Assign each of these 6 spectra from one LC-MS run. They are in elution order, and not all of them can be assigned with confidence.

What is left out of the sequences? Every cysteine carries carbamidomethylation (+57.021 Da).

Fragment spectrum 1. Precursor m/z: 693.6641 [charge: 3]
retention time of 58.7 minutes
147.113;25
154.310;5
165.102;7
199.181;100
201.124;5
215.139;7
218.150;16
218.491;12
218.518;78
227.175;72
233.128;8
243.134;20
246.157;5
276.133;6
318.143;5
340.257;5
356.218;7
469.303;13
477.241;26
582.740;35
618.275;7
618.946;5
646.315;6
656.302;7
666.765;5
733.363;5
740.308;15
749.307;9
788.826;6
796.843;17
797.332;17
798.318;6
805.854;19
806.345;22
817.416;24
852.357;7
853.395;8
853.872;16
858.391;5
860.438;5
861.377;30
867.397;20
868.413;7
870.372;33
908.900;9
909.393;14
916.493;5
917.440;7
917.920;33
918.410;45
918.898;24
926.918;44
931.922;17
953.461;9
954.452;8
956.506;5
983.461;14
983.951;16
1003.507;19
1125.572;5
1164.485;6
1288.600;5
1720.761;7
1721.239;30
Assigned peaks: y1 at 147.11, y2 at 218.15, y7 at 646.32, y10 at 918.41, y15^2 at 749.31, y16^2 at 805.85, y17^2 at 870.37, y18^2 at 926.92, y18^3 at 618.28, y19^2 at 983.46, b2 at 227.18, b3 at 340.26, b4 at 469.30, b8 at 953.46, b17^2 at 867.40, y2-17 at 201.12, y14-18^2 at 666.77, y15-18^2 at 740.31, y16-18^2 at 796.84, y16-17^2 at 797.33, y17-18^2 at 861.38, y18-18^2 at 917.92, b17-18^2 at 858.39, a2 at 199.18, int. IE-28 at 215.14, int. IE at 243.13, int. LIE at 356.22
Likeliest peptide: LLIEIFADHAGQSGGGEQAK + a calcium ion in place of two protons (+37.947 Da) (site open) [0.90]

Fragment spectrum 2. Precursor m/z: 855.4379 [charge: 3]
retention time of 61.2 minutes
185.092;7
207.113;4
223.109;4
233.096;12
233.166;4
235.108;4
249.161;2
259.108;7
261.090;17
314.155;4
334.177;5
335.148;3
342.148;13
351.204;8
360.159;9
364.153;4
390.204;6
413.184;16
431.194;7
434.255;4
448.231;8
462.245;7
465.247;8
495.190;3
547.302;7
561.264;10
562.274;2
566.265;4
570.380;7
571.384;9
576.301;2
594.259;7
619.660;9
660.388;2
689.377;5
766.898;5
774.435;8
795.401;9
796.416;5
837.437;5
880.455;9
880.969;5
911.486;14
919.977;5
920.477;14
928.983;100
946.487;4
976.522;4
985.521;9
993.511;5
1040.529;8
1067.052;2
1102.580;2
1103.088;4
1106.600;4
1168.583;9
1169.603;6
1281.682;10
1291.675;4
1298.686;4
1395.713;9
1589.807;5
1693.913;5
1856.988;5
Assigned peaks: y2 at 335.15, y3 at 448.23, y4 at 547.30, y5 at 660.39, y6 at 774.44, y7 at 911.49, y8 at 1040.53, y10 at 1281.68, y12^2 at 766.90, y13 at 1589.81, y13^2 at 795.40, y15^2 at 880.46, y16 at 1856.99, y16^2 at 928.98, y17^2 at 985.52, y18^2 at 1067.05, y19^2 at 1102.58, b2 at 261.09, b3 at 360.16, b4 at 431.19, b5 at 594.26, b11 at 1168.58, b13 at 1395.71, y16-18^2 at 919.98, y16-17^2 at 920.48, y17-18^2 at 976.52, b3-18 at 342.15, b4-18 at 413.18, a2 at 233.10, a5 at 566.27, int. AY-28 at 207.11, int. AY at 235.11, int. VAY at 334.18, int. PGIGH at 462.25, y19^2 iso1 at 1103.09
Likeliest peptide: EMVAYIPGIGHNLQEHNIVLCR as its M+1 isotope [0.99]

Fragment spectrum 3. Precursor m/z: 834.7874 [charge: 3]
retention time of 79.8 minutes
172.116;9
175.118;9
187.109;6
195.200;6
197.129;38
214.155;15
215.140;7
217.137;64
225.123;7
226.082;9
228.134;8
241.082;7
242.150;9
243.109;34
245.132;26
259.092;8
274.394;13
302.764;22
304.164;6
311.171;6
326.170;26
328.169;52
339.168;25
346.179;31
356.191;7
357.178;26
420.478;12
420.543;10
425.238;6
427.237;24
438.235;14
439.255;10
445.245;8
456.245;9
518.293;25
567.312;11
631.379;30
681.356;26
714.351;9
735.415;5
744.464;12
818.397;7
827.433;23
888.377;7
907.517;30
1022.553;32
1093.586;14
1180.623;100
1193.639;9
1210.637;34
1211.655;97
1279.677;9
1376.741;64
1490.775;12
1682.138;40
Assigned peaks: y1 at 175.12, y2 at 304.16, y4 at 518.29, y5 at 631.38, y6 at 744.46, y7 at 907.52, y8 at 1022.55, y9 at 1093.59, y10 at 1180.62, y11 at 1279.68, y12 at 1376.74, y13 at 1490.78, b2 at 245.13, b3 at 346.18, b4 at 445.25, b3-18 at 328.17, b4-18 at 427.24, a2 at 217.14, int. VS at 187.11, int. VP at 197.13, int. LQ-28 at 214.16, int. IT at 215.14, int. LQ at 242.15, int. QN at 243.11, int. NPV at 311.17, int. PVE at 326.17, int. LQN at 356.19, int. VPVE at 425.24, int. PVEL at 439.26, int. PVELQ at 567.31, int. PVELQN at 681.36
Likeliest peptide: MITVPVELQNPVSADYLLTLER as its M+1 isotope [0.98]

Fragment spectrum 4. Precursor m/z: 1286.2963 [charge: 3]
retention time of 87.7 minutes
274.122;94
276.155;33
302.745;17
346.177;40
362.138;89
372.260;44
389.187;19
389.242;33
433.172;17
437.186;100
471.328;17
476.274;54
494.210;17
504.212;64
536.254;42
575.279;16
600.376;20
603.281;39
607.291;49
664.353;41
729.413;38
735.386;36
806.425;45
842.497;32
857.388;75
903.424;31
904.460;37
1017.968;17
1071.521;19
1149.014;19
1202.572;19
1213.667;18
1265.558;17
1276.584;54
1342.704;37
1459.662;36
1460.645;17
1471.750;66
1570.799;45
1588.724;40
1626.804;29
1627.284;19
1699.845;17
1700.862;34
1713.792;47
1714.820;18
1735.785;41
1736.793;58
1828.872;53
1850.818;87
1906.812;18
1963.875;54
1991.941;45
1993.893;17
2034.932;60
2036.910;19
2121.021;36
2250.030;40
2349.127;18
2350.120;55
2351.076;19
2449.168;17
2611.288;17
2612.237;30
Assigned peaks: y3 at 372.26, y4 at 471.33, y5 at 600.38, y6 at 729.41, y7 at 842.50, y10 at 1213.67, y11 at 1342.70, y12 at 1471.75, y13 at 1570.80, y14 at 1699.85, y15 at 1828.87, y16 at 1991.94, y17 at 2121.02, y18 at 2250.03, y19 at 2349.13, y21 at 2611.29, y27^2 at 1626.80, b4 at 389.19, b5 at 504.21, b6 at 603.28, b9 at 903.42, b22-64 at 2449.17, int. VM(ox)D at 362.14, int. AVM(ox)D at 433.17, y14 iso1 at 1700.86, y19 iso1 at 2350.12
Likeliest peptide: AAVM(ox)DVSNVEVIYVVEEYEEVEEEEIIEEVKPK as its M+2 isotope [0.98]

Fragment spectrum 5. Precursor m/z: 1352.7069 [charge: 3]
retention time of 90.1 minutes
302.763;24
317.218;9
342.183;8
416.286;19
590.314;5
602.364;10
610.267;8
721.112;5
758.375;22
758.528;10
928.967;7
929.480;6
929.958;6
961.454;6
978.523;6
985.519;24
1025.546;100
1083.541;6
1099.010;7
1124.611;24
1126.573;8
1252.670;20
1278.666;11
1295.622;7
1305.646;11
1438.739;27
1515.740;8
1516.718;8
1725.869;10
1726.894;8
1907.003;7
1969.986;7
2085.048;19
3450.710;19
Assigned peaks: y3 at 317.22, y4 at 416.29, y5 at 602.36, y8 at 1025.55, y9 at 1124.61, y10 at 1252.67, y11 at 1438.74, y16 at 2085.05, b12 at 1305.65, b14 at 1515.74, b14^2 at 758.38, b16 at 1725.87, b17^2 at 928.97, b18 at 1969.99, b18^2 at 985.52, b29^2 at 1726.89, int. PIM at 342.18, int. PYYW at 610.27
Likeliest peptide: ATM(ox)LESAPHLTHPLPIMLPVYTWWQVPYYWVGIK as its M+2 isotope [0.85]; else anything else [0.15]

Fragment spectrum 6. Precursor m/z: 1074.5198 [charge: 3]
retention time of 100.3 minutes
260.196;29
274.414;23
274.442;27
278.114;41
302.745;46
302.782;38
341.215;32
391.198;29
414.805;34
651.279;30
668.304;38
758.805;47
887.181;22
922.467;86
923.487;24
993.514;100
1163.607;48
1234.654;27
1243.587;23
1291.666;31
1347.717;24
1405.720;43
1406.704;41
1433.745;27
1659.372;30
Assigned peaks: y2 at 260.20, y8 at 922.47, y9 at 993.51, y11 at 1163.61, y12 at 1234.65, y13 at 1291.67, y14 at 1405.72, b2 at 278.11, b3 at 391.20, b5 at 668.30, b5-17 at 651.28
Likeliest peptide: YNLNYVAM(ox)DGNIGCLVNGAGLAMATMDIIK as its M+3 isotope [0.70]; else YNLNYVAM(ox)DGNIGCLVN(deam)GAGLAMATMDIIK as its M+2 isotope [0.15]; else YNLNYVAM(ox)DGN(deam)IGCLVNGAGLAMATMDIIK as its M+2 isotope [0.05]
Deamidation and a 13C precursor both add about 1 Da.

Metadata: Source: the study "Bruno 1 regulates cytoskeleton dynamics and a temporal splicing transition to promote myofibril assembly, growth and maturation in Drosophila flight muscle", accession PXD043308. Taxonomy: Drosophila melanogaster. Recorded for this sample: material: flight muscle. Protein digestion was performed with trypsin. Instrument: Q Exactive HF (fragmentation by HCD).